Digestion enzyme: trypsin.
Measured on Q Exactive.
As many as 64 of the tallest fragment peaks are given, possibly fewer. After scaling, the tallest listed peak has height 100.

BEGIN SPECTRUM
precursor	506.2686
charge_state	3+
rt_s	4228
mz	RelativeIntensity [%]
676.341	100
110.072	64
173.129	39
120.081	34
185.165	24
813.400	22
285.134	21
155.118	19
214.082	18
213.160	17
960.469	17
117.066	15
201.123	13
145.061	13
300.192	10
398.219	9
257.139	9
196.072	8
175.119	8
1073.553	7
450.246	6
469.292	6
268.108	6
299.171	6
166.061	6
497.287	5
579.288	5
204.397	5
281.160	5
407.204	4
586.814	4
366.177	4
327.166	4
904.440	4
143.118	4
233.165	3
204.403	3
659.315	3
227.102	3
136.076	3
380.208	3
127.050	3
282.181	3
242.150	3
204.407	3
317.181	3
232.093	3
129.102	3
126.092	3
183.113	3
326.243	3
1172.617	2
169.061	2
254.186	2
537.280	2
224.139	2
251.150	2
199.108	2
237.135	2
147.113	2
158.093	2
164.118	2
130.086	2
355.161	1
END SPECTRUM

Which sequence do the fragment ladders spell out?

The neutral mass calculated from the precursor m/z 506.2686 and charge 3+ is 1515.784 Da.

y ions read from the C-terminal end; the starting point is water plus a proton (19.018):
y1 175.119: +156.101 = R
y3 450.246: +275.127 = a gap (could be F + Q, or K + M(+15.99), in either order)
y4 579.288: +129.042 = E
y5 676.341: +97.053 = P
y6 813.400: +137.059 = H
y7 960.469: +147.069 = F
y8 1073.553: +113.084 = L/I
y9 1172.617: +99.064 = V
Delta mass, final y ion to intact peptide (MH+): 344.17 = a stretch that the mass alone does not identify

With a proton (1.007) as the starting point, the b ladder from the N-terminus reads:
b2 145.061: +144.054 = a gap (could be G + S, in either order)
b3 232.093: +87.032 = S

From b 232.093, y 1172.617 and the neutral mass: 113.09 = L/I

These steps get as far as [144.054 Da]SLVLFHPE[275.127 Da]R, leaving the gaps open. Any L could be I.

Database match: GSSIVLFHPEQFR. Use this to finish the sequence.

GS weighs 144.053, for the gap of 144.054.
QF weighs 275.127, for the gap of 275.127.
Whole peptide: calculated 1515.783 Da, measured 1515.784.

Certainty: 99%
Fragment matches: [(175.119, "y1"), (450.246, "y3"), (579.288, "y4"), (676.341, "y5"), (813.400, "y6"), (407.204, "y6++"), (960.469, "y7"), (1073.553, "y8"), (537.280, "y8++"), (1172.617, "y9"), (586.814, "y9++"), (145.061, "b2"), (232.093, "b3"), (158.093, "y1-NH3"), (659.315, "y5-NH3"), (127.050, "b2-H2O"), (214.082, "b3-H2O"), (327.166, "b4-H2O"), (117.066, "a2"), (173.129, "internal SI-CO"), (183.113, "internal SI-H2O"), (185.165, "internal IV-CO"), (199.108, "internal PE-CO"), (201.123, "internal SI"), (213.160, "internal IV"), (227.102, "internal PE"), (257.139, "internal FH-CO"), (282.181, "internal SIV-H2O"), (285.134, "internal FH"), (300.192, "internal SIV"), (326.243, "internal IVL"), (355.161, "internal PEQ"), (398.219, "internal LFH"), (497.287, "internal VLFH"), (110.072, "imm H"), (120.081, "imm F")]